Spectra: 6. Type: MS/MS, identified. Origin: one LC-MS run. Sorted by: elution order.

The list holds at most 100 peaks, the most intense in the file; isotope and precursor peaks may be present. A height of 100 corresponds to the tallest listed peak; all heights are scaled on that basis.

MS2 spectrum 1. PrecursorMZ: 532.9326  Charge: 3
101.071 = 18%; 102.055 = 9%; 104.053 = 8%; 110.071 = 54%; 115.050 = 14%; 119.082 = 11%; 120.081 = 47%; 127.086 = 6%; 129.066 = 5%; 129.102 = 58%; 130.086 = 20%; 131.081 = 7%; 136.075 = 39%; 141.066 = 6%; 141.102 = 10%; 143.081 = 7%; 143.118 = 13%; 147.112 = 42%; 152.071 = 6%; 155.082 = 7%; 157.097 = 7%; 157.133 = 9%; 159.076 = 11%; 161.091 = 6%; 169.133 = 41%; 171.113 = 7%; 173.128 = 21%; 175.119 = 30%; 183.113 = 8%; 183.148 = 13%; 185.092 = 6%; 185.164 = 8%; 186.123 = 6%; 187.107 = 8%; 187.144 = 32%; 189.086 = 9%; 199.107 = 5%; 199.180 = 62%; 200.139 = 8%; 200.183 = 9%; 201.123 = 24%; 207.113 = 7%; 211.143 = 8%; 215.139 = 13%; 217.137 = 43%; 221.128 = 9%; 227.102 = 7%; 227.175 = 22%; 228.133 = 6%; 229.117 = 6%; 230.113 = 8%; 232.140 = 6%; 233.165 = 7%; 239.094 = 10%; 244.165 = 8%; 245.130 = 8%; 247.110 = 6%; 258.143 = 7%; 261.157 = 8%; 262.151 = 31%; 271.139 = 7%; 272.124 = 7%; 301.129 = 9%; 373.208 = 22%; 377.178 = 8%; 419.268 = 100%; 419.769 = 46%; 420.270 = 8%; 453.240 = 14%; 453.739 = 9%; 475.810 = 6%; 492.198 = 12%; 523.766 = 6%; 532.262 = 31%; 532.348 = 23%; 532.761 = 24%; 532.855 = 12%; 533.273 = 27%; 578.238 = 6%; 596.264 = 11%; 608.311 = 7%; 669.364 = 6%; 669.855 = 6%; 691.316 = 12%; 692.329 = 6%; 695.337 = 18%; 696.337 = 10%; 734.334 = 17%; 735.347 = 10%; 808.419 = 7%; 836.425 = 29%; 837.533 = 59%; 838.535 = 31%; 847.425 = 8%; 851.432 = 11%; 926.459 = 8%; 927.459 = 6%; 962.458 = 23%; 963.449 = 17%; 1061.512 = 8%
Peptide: IMTSTVDIK(+114.04)DDSR at M+2
Probability correct: 90%
Molecular formula: C64H111N19O26S
Species: Arabidopsis thaliana
Ions assigned: 175.119: y1 | 262.151: y2 | 377.178: y3 | 492.198: y4 | 734.334: y5 | 847.425: y6 | 962.458: y7 | 1061.512: y8 | 245.130: b2 | 217.137: a2 | 532.262: prec^3 | 104.053: immonium M

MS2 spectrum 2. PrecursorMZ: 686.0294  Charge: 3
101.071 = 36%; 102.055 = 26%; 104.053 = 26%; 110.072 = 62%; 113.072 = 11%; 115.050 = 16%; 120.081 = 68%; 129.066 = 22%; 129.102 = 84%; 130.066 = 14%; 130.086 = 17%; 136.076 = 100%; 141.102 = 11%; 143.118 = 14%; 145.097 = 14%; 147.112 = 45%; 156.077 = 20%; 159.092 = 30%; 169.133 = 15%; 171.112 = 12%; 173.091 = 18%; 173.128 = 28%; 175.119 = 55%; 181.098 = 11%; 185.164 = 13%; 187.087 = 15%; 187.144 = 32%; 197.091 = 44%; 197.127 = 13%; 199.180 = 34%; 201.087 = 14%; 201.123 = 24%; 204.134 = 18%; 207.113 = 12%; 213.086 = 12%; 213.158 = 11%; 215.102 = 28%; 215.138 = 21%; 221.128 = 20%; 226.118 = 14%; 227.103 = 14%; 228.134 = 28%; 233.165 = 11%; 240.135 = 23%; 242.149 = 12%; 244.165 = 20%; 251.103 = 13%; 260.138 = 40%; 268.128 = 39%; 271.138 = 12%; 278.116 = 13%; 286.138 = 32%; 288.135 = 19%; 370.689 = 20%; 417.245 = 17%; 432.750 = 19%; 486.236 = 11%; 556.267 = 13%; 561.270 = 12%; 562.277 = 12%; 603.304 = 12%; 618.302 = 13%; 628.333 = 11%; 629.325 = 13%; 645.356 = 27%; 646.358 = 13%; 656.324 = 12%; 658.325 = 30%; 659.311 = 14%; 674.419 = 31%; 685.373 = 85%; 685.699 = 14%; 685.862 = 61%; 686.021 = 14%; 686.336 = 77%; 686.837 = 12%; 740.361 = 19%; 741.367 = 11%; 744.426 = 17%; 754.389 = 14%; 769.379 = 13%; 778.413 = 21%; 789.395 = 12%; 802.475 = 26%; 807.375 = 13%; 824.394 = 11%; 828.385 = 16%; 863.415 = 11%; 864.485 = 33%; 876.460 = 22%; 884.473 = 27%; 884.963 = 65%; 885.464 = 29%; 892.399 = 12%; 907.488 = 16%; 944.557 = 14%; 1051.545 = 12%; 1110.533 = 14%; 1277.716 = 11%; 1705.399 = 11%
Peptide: LNLHPDAK(+114.04)GSYVEVLER at M+2
Probability correct: 95%
Molecular formula: C90H144N26O29
Ions assigned: 175.119: y1 | 417.245: y3 | 645.356: y5 | 744.426: y6 | 907.488: y7 | 1051.545: y9 | 228.134: b2 | 628.333: y5-NH3 | 102.055: immonium E | 110.072: immonium H | 136.076: immonium Y | 646.358: y5 iso1

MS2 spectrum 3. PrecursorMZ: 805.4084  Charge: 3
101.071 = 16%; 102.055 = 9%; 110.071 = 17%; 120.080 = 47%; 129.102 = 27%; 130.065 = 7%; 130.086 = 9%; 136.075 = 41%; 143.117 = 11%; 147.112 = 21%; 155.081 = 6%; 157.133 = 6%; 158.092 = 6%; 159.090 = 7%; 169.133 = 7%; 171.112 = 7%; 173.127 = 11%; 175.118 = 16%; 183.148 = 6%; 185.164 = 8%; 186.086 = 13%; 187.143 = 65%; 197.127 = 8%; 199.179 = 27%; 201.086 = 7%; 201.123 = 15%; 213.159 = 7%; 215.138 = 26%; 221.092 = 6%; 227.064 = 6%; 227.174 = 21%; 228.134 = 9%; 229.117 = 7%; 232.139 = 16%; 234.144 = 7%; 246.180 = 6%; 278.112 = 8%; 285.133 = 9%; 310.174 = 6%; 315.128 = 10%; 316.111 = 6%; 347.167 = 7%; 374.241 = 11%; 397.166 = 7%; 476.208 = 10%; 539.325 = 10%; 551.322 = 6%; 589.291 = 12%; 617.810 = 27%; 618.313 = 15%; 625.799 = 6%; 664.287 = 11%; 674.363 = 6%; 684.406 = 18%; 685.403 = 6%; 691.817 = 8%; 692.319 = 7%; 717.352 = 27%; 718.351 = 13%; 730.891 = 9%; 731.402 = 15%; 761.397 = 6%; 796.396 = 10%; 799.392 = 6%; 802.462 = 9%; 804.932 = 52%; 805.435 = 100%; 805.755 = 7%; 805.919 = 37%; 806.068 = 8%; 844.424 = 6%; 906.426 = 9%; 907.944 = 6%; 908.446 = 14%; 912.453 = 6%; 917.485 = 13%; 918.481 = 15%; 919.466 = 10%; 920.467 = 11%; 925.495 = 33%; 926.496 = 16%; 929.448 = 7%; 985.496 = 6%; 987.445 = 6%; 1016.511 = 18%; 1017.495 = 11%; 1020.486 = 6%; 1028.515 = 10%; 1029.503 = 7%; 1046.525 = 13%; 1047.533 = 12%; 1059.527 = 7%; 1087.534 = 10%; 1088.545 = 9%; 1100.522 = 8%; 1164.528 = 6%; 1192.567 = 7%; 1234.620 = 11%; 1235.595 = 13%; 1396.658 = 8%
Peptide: YGGLSK(+114.04)DSPFTVEDGVTEAVVK at M+2
Probability correct: 90%
Molecular formula: C106H166N26O38
Ions assigned: 147.112: y1 | 246.180: y2 | 173.127: y3^2 | 802.462: y8 | 917.485: y9 | 1046.525: y10 | 221.092: b2 | 278.112: b3 | 129.102: y1-H2O | 130.086: y1-NH3 | 1028.515: y10-H2O | 1029.503: y10-NH3 | 1059.527: y19-NH3^2 | 1087.534: y20-H2O^2 | 228.134: int. GGL | 102.055: immonium E | 120.080: immonium F | 136.075: immonium Y | 918.481: y9 iso1 | 1047.533: y10 iso1

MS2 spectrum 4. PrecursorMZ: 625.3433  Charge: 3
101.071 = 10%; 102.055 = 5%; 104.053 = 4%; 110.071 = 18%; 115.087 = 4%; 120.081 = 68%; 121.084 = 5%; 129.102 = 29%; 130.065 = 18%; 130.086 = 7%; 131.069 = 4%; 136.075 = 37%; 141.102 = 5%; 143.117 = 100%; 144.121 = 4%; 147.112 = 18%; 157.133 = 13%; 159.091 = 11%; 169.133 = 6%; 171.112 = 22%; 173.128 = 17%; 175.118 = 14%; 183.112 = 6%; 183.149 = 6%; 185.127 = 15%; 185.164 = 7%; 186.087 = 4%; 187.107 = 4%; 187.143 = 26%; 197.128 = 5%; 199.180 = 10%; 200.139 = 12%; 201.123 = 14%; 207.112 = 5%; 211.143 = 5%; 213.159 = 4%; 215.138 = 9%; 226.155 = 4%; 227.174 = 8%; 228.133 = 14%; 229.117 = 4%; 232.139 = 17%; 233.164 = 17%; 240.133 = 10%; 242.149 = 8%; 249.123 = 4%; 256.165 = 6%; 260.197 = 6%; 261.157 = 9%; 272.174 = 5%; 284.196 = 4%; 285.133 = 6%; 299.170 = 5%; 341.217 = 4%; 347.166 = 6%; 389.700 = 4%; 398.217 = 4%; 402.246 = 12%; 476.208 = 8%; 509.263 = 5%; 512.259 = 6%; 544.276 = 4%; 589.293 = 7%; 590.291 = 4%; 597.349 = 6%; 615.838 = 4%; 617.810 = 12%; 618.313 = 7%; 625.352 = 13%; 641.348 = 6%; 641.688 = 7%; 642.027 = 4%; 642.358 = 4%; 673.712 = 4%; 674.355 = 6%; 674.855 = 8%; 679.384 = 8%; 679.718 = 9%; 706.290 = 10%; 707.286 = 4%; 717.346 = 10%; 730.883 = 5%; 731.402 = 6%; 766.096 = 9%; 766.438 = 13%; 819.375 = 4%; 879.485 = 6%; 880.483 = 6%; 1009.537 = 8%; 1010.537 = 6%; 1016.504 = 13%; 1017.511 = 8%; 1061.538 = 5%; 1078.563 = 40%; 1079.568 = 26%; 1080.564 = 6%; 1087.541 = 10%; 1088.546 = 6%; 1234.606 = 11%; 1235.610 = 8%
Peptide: QQRLIFAGK(+114.04)QLEDGR at M+1
Probability correct: 99%
Molecular formula: C80H133N27O25
Ions assigned: 175.118: y1 | 232.139: y2 | 347.166: y3 | 476.208: y4 | 589.293: y5 | 717.346: y6 | 1016.504: y8 | 1087.541: y9 | 544.276: y9^2 | 1234.606: y10 | 617.810: y10^2 | 674.355: y11^2 | 730.883: y12^2 | 207.112: b3^2 | 101.071: a1 | 102.055: immonium E | 120.081: immonium F | 121.084: immonium F iso1 | 590.291: y5 iso1 | 618.313: y10^2 iso1 | 674.855: y11^2 iso1 | 1017.511: y8 iso1 | 1088.546: y9 iso1 | 1235.610: y10 iso1

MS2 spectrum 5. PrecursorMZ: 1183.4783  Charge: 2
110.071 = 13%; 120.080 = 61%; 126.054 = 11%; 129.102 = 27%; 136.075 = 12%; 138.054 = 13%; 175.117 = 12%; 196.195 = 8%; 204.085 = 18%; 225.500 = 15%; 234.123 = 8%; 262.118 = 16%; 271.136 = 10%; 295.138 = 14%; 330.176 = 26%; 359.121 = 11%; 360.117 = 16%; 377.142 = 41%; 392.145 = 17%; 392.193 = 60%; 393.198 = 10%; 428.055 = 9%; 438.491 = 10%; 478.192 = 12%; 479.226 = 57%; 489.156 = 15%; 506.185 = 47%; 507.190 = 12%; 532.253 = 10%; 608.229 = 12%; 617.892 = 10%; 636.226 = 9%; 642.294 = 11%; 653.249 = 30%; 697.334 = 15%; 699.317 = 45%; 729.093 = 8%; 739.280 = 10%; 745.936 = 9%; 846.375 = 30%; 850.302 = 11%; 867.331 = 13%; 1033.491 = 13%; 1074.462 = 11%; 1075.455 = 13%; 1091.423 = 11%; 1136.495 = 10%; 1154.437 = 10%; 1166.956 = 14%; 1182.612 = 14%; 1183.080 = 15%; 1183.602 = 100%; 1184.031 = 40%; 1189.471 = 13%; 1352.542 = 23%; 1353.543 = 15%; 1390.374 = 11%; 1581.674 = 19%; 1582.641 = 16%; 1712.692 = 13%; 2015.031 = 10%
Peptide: FNDEFMTQYDNNFGYSK(+114.04)M at M+1
Probability correct: 95%
Molecular formula: C104H141N25O35S2
Species: Arabidopsis thaliana
Ions assigned: 392.193: y2 | 479.226: y3 | 642.294: y4 | 699.317: y5 | 846.375: y6 | 1074.462: y8 | 1189.471: y9 | 1352.542: y10 | 1581.674: y12 | 1712.692: y13 | 262.118: b2 | 377.142: b3 | 506.185: b4 | 653.249: b5 | 360.117: b3-NH3 | 489.156: b4-NH3 | 636.226: b5-NH3 | 867.331: b7-H2O | 234.123: a2 | 478.192: a4 | 330.176: int. SK(+114.04) | 392.145: int. DEF | 120.080: immonium F | 136.075: immonium Y | 393.198: y2 iso1 | 507.190: b4 iso1 | 1353.543: y10 iso1

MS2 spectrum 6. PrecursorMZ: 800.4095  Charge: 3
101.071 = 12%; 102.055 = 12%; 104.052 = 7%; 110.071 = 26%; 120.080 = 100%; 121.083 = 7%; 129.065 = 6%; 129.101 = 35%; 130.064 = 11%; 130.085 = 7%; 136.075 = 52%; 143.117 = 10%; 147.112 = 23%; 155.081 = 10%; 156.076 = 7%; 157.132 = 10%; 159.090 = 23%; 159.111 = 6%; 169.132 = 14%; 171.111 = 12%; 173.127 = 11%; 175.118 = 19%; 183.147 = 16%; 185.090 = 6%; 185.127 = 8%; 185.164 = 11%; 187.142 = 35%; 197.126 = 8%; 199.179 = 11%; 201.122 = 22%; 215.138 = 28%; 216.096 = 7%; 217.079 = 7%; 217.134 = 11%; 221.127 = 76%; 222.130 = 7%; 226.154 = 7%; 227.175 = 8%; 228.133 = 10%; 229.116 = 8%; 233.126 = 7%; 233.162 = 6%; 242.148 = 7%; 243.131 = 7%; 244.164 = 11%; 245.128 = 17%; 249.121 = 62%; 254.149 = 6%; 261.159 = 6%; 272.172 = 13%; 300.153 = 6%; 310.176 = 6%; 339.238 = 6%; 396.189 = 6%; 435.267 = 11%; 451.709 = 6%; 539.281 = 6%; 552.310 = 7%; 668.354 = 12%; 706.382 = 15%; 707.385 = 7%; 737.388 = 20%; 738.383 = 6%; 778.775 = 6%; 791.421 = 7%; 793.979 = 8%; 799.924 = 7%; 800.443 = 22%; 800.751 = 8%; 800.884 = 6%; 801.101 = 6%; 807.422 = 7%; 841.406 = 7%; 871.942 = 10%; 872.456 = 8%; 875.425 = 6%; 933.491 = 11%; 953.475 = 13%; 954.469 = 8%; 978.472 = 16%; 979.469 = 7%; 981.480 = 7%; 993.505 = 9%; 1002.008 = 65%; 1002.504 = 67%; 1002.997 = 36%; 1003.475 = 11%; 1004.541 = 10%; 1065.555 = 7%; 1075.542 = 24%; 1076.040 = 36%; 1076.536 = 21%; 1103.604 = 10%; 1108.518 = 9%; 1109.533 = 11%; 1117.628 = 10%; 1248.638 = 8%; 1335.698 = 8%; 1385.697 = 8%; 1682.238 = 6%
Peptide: TFFPYSQAAHMLANLGVDLFR at M+1
Probability correct: 99%
Molecular formula: C112H164N28O29S
Ions assigned: 175.118: y1 | 435.267: y3 | 706.382: y6 | 1004.541: y9 | 1117.628: y10 | 871.942: y16^2 | 953.475: y17^2 | 1002.008: y18^2 | 1075.542: y19^2 | 249.121: b2 | 396.189: b3 | 875.425: b16^2 | 221.127: a2 | 101.071: immonium Q | 104.052: immonium M | 110.071: immonium H | 120.080: immonium F | 136.075: immonium Y | 121.083: immonium F iso1 | 222.130: a2 iso1 | 707.385: y6 iso1 | 1002.504: y18^2 iso1 | 1002.997: y18^2 iso2 | 1076.040: y19^2 iso1 | 1076.536: y19^2 iso2

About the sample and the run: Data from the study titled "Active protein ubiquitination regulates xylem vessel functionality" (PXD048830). Species: Arabidopsis thaliana. Conditions of this sample: material: seedling; treatment: dexamethasone (DEX); dose: 10 uM; time: 6 h; medium: Murashige and Skoog medium; extract: ubiquitin remnant (K-ε-GG) peptide immunoprecipitation. The digestion used trypsin. Spectra were acquired by HCD fragmentation; the instrument was Q Exactive Plus.